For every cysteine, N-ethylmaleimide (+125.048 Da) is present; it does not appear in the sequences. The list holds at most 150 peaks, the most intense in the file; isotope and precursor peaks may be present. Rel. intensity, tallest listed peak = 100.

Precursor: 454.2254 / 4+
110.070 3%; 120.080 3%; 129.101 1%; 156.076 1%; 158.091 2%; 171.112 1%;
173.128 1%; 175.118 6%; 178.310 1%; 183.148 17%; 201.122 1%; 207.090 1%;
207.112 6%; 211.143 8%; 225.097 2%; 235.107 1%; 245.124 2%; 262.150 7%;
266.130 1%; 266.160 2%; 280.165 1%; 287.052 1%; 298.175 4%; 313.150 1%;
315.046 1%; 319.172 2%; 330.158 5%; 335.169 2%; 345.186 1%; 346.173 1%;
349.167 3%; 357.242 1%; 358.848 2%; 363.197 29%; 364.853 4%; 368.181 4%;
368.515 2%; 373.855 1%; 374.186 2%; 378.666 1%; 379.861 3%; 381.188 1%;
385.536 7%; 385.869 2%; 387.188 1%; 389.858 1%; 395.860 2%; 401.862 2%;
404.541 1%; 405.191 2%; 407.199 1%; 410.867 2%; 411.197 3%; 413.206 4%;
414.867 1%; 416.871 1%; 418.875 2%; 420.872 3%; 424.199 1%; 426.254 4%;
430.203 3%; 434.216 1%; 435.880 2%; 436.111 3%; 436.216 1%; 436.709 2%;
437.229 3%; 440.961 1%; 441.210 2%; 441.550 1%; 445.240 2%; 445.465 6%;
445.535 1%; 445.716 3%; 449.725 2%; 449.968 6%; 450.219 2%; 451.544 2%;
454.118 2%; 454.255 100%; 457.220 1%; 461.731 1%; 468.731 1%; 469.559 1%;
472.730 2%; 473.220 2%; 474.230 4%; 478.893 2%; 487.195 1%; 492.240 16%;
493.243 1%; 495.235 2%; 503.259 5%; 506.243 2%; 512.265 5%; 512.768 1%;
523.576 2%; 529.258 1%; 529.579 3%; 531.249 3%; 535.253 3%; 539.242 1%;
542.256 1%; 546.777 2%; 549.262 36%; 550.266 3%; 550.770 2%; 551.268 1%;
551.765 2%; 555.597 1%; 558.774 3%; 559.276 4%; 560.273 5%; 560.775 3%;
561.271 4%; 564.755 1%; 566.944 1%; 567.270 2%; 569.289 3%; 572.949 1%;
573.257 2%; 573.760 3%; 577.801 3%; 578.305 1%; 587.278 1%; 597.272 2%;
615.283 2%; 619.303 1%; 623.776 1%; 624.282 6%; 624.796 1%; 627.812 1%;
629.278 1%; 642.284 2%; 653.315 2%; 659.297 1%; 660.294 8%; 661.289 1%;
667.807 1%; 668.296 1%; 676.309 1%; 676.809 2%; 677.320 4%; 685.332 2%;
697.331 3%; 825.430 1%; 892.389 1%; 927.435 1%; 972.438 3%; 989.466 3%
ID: PLSFDHKPTNQGETSR
Confidence: confident
Formula: C77H120N24O27 | Calculated monoisotopic mass: 1812.8755 Da | Precursor error: -1.6 ppm | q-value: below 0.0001 | Residues whose order the peaks leave open: P8-T9
Peak assignments: 175.118: y_1, 262.150: y_2, 363.197: y_3, 492.240: y_4, 549.262: y_5, 677.320: y_6, 989.466: y_9, 495.235: y_9^2+, 559.276: y_10^2+, 627.812: y_11^2+, 418.875: y_11^3+, 685.332: y_12^2+, 457.220: y_12^3+, 506.243: y_13^3+, 535.253: y_14^3+, 572.949: y_15^3+, 211.143: b_2, 298.175: b_3, 445.240: b_4, 560.273: b_5, 697.331: b_6, 349.167: b_6^2+, 825.430: b_7, 512.265: b_9^2+, 569.289: b_10^2+, 379.861: b_10^3+, 441.550: b_12^3+, 158.091: y_1-17, 245.124: y_2-17, 345.186: y_3-18, 346.173: y_3-17, 474.230: y_4-18, 531.249: y_5-18, 266.130: y_5-18^2+, 659.297: y_6-18, 660.294: y_6-17, 330.158: y_6-18^2+, 972.438: y_9-17, 619.303: y_11-17^2+, 676.309: y_12-18^2+, 676.809: y_12-17^2+, 280.165: b_3-18, 542.256: b_5-18, 503.259: b_9-18^2+, 624.796: b_11-17^2+, 653.315: b_12-17^2+, 183.148: a_2, 449.725: precursor-18^4+, 449.968: precursor-17^4+, 173.128: internal LS-28, 201.122: internal LS, 207.112: internal SF-28, 235.107: internal SF, 266.160: internal HK, 313.150: internal PTN, 381.188: internal DHK, 441.210: internal PTNQ, 487.195: internal SFDH, 110.070: imm. H, 120.080: imm. F, 450.219: precursor-17^4+ isotope, 493.243: y_4 isotope, 512.768: b_9^2+ isotope, 550.266: y_5 isotope, 551.268: y_5 2nd isotope

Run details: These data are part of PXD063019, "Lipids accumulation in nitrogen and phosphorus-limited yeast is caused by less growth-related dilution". The study covers Yarrowia lipolytica and Rhodotorula toruloides. Experimental condition: strain: IFO0880; material: cells; method: label-free data-dependent acquisition, Orbitrap Fusion Lumos. The protein sample was treated with trypsin for digestion. Fragmentation | HCD.